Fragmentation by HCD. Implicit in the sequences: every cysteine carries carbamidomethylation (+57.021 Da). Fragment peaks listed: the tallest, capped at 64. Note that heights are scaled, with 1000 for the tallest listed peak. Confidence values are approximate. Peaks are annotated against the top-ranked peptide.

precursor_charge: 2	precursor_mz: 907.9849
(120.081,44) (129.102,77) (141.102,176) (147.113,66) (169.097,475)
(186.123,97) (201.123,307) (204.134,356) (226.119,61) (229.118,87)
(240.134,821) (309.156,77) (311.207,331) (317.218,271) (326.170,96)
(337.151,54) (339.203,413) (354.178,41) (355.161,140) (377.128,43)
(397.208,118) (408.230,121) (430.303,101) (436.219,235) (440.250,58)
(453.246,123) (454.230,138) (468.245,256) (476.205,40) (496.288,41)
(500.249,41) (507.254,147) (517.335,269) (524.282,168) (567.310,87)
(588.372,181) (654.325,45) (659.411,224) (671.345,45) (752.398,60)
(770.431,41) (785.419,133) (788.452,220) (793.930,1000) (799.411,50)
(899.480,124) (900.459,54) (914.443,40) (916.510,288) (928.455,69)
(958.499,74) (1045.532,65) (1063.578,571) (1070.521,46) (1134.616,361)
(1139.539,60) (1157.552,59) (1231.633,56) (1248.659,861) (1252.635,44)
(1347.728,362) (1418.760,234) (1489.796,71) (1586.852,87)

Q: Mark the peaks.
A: y1+ at 147.113; y2+ at 204.134; y3+ at 317.218; y4+ at 430.303; y5+ at 517.335; y6+ at 588.372; y7+ at 659.411; y8+ at 788.452; y9+ at 916.510; y10+ at 1063.578; y11+ at 1134.616; y12+ at 1248.659; y13+ at 1347.728; y14+ at 1418.760; y15+ at 1489.796; y16+ at 1586.852; y16++ at 793.930; b2+ at 229.118; b3+ at 326.170; b4+ at 397.208; b5+ at 468.245; b6+ at 567.310; b8+ at 752.398; y1-H2O+ at 129.102; y2-H2O+ at 186.123; y12-NH3+ at 1231.633; y16-NH3++ at 785.419; b11-NH3+ at 1139.539; a2+ at 201.123; a5+ at 440.250; parent-NH3++ at 899.480; int(PA-CO) at 141.102; int(PA) at 169.097; int(PAA) at 240.134; int(PAAV) at 339.203; int(PAAVN) at 453.246; int(PAAVNA) at 524.282; F immonium at 120.081

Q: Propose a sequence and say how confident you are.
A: DIPAAVNAFQEAASLLGK (secure)

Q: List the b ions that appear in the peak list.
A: b2, b3, b4, b5, b6 and b8.

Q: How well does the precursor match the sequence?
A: A theoretical m/z of 907.9860 puts the error at -1.2 ppm.

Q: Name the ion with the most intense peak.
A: At m/z 793.930: y16++, corresponding to the last 16 residues (PAAVNAFQEAASLLGK), charge 2+.